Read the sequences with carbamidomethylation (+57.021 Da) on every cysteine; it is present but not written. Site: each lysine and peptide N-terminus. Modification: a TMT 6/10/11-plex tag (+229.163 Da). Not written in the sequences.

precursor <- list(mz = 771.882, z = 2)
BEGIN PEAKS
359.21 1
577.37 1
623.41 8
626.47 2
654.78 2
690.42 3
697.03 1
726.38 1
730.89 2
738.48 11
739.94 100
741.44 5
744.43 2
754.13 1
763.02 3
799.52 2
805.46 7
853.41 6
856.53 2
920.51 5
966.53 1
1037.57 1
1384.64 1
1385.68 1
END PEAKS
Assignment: EM(+15.99)AIN(+0.98)DCSK
Confidence: confident
Formula: C57[13C]8H109N13[15N]2O23S2; Monoisotopic mass: 1541.7471 Da; Source protein: Tetratricopeptide repeat protein 1 (TTC1, Q99614); Protein positions: 172-180; Residues whose order the peaks leave open: E1-A3, C7-K9
Fragment assignments:
577.37 b3
623.41 y3
690.42 b4
738.48 y4
763.02 p-H2O^2
805.46 b5
853.41 y5
920.51 b6

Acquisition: Organism: Homo sapiens. Recorded for this sample: run type: fraction series; strain: Jurkat; material: cells; health: T-cell acute lymphoblastic leukemia cell line; time: 4 hours; tmt channels: vehicle (DMSO) x3, ALV1 1 µM, ALV2 1 µM; fraction: 15. enzyme=trypsin. The peptide ions were fragmented by CID; the mass spectrometer was Orbitrap Fusion Lumos. Fragments were measured at unit resolution, so match them within 0.5 m/z.